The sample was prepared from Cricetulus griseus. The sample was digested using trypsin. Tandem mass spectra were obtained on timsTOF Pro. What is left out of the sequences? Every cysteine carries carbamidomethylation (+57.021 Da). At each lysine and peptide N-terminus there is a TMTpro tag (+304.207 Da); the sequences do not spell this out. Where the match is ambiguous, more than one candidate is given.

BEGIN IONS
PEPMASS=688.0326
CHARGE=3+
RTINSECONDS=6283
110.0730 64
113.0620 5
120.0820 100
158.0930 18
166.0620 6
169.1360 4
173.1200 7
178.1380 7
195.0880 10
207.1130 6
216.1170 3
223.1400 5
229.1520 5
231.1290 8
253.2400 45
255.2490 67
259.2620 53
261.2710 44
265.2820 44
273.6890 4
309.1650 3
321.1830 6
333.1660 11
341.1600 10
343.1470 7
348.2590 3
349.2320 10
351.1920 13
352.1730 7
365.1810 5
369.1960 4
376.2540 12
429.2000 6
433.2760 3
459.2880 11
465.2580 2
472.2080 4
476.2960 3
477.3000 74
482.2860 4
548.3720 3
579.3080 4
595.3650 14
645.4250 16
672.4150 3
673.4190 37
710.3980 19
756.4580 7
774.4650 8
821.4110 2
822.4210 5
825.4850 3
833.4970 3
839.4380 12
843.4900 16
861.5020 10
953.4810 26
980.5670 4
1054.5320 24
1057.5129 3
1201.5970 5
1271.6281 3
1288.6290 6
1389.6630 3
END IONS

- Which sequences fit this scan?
  ATPVTSFTNEDLLHGR (very strong)

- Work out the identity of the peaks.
  imm. H 110.0730 | imm. F 120.0820 | y1-NH3 158.0930 | internal HG 195.0880 | a1 348.2590 | y3-H2O 351.1920 | y3-NH3 352.1730 | y3 369.1960 | b1 376.2540 | b2-H2O 459.2880 | y4-NH3 465.2580 | internal NEDL 472.2080 | b2 477.3000 | y4 482.2860 | y5 595.3650 | a4 645.4250 | b4 673.4190 | y6 710.3980 | b5-H2O 756.4580 | b5 774.4650 | y7-H2O 821.4110 | y7-NH3 822.4210 | y7 839.4380 | b6-H2O 843.4900 | b6 861.5020 | y8 953.4810 | y9 1054.5320 | y10 1201.5970 | y11 1288.6290 | y12 1389.6630

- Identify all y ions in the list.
  y3, y4, y5, y6, y7, y8, y9, y10, y11 and y12.